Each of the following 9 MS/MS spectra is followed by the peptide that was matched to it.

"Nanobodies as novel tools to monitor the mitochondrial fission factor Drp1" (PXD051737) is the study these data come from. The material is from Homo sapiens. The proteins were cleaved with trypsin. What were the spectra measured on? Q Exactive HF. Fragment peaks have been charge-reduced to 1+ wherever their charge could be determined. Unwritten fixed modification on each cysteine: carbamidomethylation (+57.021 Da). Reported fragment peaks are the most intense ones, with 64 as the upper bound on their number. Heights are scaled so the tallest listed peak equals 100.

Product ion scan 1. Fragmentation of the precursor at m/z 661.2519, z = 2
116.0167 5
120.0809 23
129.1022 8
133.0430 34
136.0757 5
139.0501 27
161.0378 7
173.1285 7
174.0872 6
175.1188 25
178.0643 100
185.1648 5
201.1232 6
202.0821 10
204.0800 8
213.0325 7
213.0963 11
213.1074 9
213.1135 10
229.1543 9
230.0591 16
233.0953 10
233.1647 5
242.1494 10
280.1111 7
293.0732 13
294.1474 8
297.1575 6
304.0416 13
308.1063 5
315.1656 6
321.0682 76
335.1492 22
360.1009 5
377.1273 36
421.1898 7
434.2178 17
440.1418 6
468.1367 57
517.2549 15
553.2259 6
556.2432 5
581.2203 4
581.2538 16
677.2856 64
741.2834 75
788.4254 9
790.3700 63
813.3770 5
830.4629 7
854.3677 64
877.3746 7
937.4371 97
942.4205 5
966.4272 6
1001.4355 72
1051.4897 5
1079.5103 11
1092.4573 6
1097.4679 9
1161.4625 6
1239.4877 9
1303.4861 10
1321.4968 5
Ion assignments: 175.1188 -> y1 +R, 335.1492 -> y2 +C, 434.2178 -> y3 +V, 581.2538 -> y4 +M[Oxidation], 741.2834 -> y5 +C, 854.3677 -> y6 +L, 1001.4355 -> y7 +F, 1161.4625 -> y8 +C, 321.0682 -> b2 +CC, 468.1367 -> b3 +F, 581.2203 -> b4 +L, 517.2549 -> y4-CH4SO, 677.2856 -> y5-CH4SO, 790.3700 -> y6-CH4SO, 937.4371 -> y7-CH4SO, 1097.4679 -> y8-CH4SO, 133.0430 -> a1, 293.0732 -> a2, 440.1418 -> a3, 553.2259 -> a4, 1321.4968 -> p, 280.1111 -> int. CF-CO, 308.1063 -> int. CF, 421.1898 -> int. CFL, 120.0809 -> imm. F
Best candidate: CCFLCM[Oxidation]VCR (very high)
Mass error: -1.0 ppm; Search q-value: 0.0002; Protein: Cysteine and glycine-rich protein 2 (CSRP2, Q16527); Precursor neutral mass: 1320.489 Da

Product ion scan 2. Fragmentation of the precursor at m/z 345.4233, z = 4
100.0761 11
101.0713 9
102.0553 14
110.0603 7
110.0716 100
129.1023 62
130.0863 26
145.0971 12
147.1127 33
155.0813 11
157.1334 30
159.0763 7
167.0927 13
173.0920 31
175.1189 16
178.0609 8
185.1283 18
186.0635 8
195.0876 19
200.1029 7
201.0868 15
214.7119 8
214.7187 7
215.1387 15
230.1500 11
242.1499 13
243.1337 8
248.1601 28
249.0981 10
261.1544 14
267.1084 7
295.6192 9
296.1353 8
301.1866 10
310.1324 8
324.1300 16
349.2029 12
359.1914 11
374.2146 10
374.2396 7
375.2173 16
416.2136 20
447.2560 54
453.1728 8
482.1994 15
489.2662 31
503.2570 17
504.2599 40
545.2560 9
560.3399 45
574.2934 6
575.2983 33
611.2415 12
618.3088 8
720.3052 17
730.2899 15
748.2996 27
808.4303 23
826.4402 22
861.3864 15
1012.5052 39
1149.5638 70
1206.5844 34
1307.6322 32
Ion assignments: 147.1127 -> y1 +K, 248.1601 -> y2 +T, 447.2560 -> y4 +AQ, 560.3399 -> y5 +L, 349.2029 -> y6(2+) +H, 826.4402 -> y7 +E, 1012.5052 -> y9 +AD, 1149.5638 -> y10 +H, 1206.5844 -> y11 +G, 1307.6322 -> y12 +T, 173.0920 -> b2 +AT, 129.1023 -> y1-H2O, 130.0863 -> y1-NH3, 230.1500 -> y2-H2O, 359.1914 -> y3-NH3, 808.4303 -> y7-H2O, 155.0813 -> b2-H2O, 145.0971 -> a2, 157.1334 -> int. LA-CO, 159.0763 -> int. TG, 167.0927 -> int. GH-CO, 185.1283 -> int. LA, 195.0876 -> int. GH, 200.1029 -> int. AQ, 249.0981 -> int. EH-H2O, 267.1084 -> int. EH, 296.1353 -> int. TGH, 324.1300 -> int. HAD, 453.1728 -> int. HADE, 101.0713 -> imm. Q, 102.0553 -> imm. E, 110.0716 -> imm. H
Best candidate: ATGHADEHLAQTK (very high)
Mass error: +0.3 ppm; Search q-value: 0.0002; Protein: EZH inhibitory protein (EZHIP, Q86X51); Precursor neutral mass: 1377.664 Da

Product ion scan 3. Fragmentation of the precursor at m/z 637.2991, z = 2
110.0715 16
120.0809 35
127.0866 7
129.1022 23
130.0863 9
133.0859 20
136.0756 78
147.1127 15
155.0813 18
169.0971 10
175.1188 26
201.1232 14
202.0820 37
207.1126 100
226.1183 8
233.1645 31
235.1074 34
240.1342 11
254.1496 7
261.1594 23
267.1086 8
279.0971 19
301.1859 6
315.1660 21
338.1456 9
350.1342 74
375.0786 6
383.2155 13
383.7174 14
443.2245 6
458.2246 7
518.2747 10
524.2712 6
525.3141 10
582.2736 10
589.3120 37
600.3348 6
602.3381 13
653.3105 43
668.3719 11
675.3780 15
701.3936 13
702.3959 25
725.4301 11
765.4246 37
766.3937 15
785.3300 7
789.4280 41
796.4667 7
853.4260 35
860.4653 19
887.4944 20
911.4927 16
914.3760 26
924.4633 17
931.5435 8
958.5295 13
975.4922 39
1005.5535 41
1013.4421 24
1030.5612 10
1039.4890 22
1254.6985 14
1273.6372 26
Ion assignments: 175.1188 -> y1 +R, 582.2736 -> y4 +M[Oxidation]LM[Oxidation], 653.3105 -> y5 +A, 766.3937 -> y6 +L, 853.4260 -> y7 +S, 924.4633 -> y8 +A, 1039.4890 -> y9 +D, 235.1074 -> b2 +AY, 350.1342 -> b3 +D, 518.2747 -> y4-CH4SO, 589.3120 -> y5-CH4SO, 702.3959 -> y6-CH4SO, 789.4280 -> y7-CH4SO, 860.4653 -> y8-CH4SO, 975.4922 -> y9-CH4SO, 207.1126 -> a2, 136.0756 -> imm. Y
Best candidate: AYDASLAM[Oxidation]LM[Oxidation]R (very high)
Mass error: -0.5 ppm; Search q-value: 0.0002; Protein: Translation initiation factor eIF2B subunit gamma (EIF2B3, Q9NR50); Precursor neutral mass: 1272.584 Da

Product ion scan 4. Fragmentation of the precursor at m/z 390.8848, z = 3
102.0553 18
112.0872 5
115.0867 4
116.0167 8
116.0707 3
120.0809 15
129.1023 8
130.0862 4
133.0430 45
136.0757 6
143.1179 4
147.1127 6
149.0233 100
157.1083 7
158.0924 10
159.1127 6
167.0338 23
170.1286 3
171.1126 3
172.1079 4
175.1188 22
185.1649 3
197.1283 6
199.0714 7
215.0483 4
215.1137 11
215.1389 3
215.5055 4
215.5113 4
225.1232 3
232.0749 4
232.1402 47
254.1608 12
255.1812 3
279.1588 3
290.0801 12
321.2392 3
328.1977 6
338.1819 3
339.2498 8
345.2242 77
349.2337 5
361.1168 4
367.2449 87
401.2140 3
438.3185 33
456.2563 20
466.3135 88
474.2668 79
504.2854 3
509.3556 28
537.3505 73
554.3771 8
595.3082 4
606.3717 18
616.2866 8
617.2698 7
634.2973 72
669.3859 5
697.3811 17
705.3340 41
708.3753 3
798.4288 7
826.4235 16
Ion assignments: 175.1188 -> y1 +R, 232.1402 -> y2 +G, 345.2242 -> y3 +L, 474.2668 -> y4 +E, 634.2973 -> y5 +C, 705.3340 -> y6 +A, 254.1608 -> b2 +RP, 367.2449 -> b3 +I, 466.3135 -> b4 +V, 537.3505 -> b5 +A, 697.3811 -> b6 +C, 826.4235 -> b7 +E, 157.1083 -> y1-H2O, 158.0924 -> y1-NH3, 215.1137 -> y2-NH3, 328.1977 -> y3-NH3, 456.2563 -> y4-H2O, 616.2866 -> y5-H2O, 617.2698 -> y5-NH3, 349.2337 -> b3-H2O, 339.2498 -> a3, 438.3185 -> a4, 509.3556 -> a5, 669.3859 -> a6, 798.4288 -> a7, 143.1179 -> int. VA-CO, 171.1126 -> int. VA, 232.0749 -> int. AC, 290.0801 -> int. CE, 361.1168 -> int. ACE, 102.0553 -> imm. E, 112.0872 -> imm. R-NH3, 133.0430 -> imm. C(cam)
Best candidate: RPIVACELGR (very high)
Mass error: -1.1 ppm; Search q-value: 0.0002; Protein: Replication termination factor 2 (RTF2, Q9BY42); Precursor neutral mass: 1169.633 Da

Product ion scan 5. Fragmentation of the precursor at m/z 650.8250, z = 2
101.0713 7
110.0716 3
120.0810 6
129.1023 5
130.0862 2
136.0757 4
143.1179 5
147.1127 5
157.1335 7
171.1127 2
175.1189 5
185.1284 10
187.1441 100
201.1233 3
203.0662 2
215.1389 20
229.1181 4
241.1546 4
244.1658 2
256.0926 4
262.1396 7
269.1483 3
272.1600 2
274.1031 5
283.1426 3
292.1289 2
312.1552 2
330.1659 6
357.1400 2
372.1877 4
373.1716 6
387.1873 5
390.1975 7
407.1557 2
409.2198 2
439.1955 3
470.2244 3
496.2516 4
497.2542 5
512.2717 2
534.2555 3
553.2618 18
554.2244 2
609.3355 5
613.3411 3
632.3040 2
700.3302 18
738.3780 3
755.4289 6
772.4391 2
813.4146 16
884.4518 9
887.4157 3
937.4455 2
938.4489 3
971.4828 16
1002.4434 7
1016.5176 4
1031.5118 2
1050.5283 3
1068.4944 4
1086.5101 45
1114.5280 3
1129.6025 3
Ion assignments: 147.1127 -> y1 +K, 262.1396 -> y2 +D, 390.1975 -> y3 +Q, 553.2618 -> y4 +Y, 700.3302 -> y5 +F, 813.4146 -> y6 +L, 884.4518 -> y7 +A, 971.4828 -> y8 +S, 1086.5101 -> y9 +D, 215.1389 -> b2 +TL, 330.1659 -> b3 +D, 129.1023 -> y1-H2O, 130.0862 -> y1-NH3, 372.1877 -> y3-H2O, 373.1716 -> y3-NH3, 1068.4944 -> y9-H2O, 312.1552 -> b3-H2O, 470.2244 -> b5-H2O, 187.1441 -> a2, 157.1335 -> int. AL-CO, 185.1284 -> int. AL, 201.1233 -> int. LD-CO, 203.0662 -> int. DS, 229.1181 -> int. LD, 256.0926 -> int. DSA-H2O, 272.1600 -> int. SAL, 274.1031 -> int. DSA, 292.1289 -> int. YQ, 387.1873 -> int. LDSA, 407.1557 -> int. YQD, 439.1955 -> int. FYQ, 554.2244 -> int. FYQD, 101.0713 -> imm. Q, 120.0810 -> imm. F, 136.0757 -> imm. Y
Best candidate: TLDSALFYQDK (very high)
Mass error: +0.6 ppm; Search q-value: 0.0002; Protein: Ubiquitin carboxyl-terminal hydrolase 24 (USP24, Q9UPU5); Precursor neutral mass: 1299.635 Da

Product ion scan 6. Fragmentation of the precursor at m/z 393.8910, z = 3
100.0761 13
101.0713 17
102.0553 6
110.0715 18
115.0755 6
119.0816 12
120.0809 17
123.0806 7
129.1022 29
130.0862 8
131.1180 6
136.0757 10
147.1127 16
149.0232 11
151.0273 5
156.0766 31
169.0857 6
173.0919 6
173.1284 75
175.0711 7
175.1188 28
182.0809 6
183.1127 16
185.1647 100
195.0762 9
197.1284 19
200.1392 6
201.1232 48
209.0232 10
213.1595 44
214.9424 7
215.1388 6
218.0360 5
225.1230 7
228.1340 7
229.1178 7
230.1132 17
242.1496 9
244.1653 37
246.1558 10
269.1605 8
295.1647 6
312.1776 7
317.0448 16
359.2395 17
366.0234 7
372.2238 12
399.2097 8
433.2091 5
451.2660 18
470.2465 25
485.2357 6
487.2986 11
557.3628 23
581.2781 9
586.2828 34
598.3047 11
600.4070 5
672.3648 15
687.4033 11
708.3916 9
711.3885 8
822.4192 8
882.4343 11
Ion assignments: 175.1188 -> y1 +R, 312.1776 -> y2 +H, 399.2097 -> y3 +S, 470.2465 -> y4 +A, 598.3047 -> y5 +Q, 711.3885 -> y6 +L, 228.1340 -> b2 +QV, 581.2781 -> y5-NH3, 822.4192 -> y7-NH3, 451.2660 -> b4-H2O, 101.0713 -> a1, 200.1392 -> a2, 110.0715 -> imm. H
Best candidate: QVLQLQASHR (very high)
Mass error: -0.7 ppm; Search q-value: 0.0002; Protein: Ribosome-binding protein 1 (RRBP1, Q9P2E9); Precursor neutral mass: 1178.651 Da

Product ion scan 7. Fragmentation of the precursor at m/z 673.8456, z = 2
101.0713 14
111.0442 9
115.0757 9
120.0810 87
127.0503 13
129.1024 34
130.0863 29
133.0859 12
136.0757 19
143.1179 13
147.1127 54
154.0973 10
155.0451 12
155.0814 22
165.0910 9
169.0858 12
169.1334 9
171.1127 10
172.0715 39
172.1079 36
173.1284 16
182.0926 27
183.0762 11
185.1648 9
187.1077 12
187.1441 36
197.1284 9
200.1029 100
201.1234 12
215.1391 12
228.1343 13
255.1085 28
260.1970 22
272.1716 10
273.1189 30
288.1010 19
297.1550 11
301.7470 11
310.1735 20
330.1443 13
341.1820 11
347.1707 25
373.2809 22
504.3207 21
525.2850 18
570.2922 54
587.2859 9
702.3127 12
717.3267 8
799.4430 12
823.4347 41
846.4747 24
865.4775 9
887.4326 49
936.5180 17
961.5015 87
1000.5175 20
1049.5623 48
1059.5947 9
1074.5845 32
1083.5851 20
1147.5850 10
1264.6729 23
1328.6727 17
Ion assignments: 147.1127 -> y1 +K, 310.1735 -> y2 +Y, 570.2922 -> y4 +PY, 717.3267 -> y5 +M[Oxidation], 887.4326 -> y7 +GL, 1000.5175 -> y8 +L, 1147.5850 -> y9 +F, 200.1029 -> b2 +QA, 347.1707 -> b3 +F, 129.1024 -> y1-H2O, 130.0863 -> y1-NH3, 823.4347 -> y7-CH4SO, 936.5180 -> y8-CH4SO, 1083.5851 -> y9-CH4SO, 182.0926 -> b2-H2O, 183.0762 -> b2-NH3, 330.1443 -> b3-NH3, 101.0713 -> a1, 172.1079 -> a2, 120.0810 -> imm. F, 136.0757 -> imm. Y
Best candidate: QAFLGLM[Oxidation]PYYK (very high)
Mass error: +1.9 ppm; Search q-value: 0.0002; Protein: BTB/POZ domain-containing protein KCTD7 (KCTD7, Q96MP8); Precursor neutral mass: 1345.677 Da

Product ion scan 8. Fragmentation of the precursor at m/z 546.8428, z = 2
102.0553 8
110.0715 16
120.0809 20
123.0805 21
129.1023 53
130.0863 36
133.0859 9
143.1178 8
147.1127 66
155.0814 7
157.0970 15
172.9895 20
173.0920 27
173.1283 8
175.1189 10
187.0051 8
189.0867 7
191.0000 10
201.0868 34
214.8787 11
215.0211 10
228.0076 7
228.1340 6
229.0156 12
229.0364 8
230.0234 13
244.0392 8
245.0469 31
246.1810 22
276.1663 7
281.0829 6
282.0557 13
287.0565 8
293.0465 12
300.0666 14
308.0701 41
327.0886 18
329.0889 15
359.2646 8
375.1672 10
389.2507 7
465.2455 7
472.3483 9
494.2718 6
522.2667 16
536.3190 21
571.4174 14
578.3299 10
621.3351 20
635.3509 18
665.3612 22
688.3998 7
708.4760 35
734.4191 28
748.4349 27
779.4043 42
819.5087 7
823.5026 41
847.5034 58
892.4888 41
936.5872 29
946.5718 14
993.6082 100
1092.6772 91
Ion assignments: 147.1127 -> y1 +K, 246.1810 -> y2 +V, 359.2646 -> y3 +L, 734.4191 -> b6, 847.5034 -> b7 +L, 946.5718 -> b8 +V, 129.1023 -> y1-H2O, 130.0863 -> y1-NH3, 173.1283 -> a2, 819.5087 -> a7, 1092.6772 -> p
Best candidate: TVYRLTLVK (high)
Mass error: +0.7 ppm; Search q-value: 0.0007; Protein: S-adenosyl-L-methionine-dependent tRNA 4-demethylwyosine synthase TYW1 (TYW1, Q9NV66); Precursor neutral mass: 1091.671 Da

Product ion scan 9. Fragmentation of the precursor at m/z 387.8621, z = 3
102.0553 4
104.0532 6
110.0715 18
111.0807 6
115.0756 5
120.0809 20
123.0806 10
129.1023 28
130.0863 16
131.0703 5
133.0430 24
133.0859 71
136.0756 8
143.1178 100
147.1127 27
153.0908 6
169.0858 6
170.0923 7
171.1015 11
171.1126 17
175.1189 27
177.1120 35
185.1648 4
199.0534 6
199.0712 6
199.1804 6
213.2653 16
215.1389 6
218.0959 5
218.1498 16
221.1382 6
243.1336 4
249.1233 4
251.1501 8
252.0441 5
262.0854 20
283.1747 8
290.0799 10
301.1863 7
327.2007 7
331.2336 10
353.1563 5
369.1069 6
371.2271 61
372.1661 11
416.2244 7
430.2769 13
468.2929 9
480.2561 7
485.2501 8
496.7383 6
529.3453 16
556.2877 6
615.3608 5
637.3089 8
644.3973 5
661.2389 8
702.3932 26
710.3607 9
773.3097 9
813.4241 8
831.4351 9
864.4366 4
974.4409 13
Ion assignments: 147.1127 -> y1 +K, 218.1498 -> y2 +A, 331.2336 -> y3 +L, 468.2929 -> y4 +H, 615.3608 -> y5 +F, 702.3932 -> y6 +S, 831.4351 -> y7 +E, 416.2244 -> y7(2+), 171.1126 -> b2 +AV, 129.1023 -> y1-H2O, 130.0863 -> y1-NH3, 813.4241 -> y7-H2O, 974.4409 -> y8-NH3, 143.1178 -> a2, 372.1661 -> int. SFH, 485.2501 -> int. SFHL, 102.0553 -> imm. E, 110.0715 -> imm. H, 120.0809 -> imm. F, 133.0430 -> imm. C(cam)
Best candidate: AVCESFHLAK (very high)
Mass error: -0.3 ppm; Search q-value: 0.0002; Protein: Elongator complex protein 3 (ELP3, Q9H9T3); Precursor neutral mass: 1160.564 Da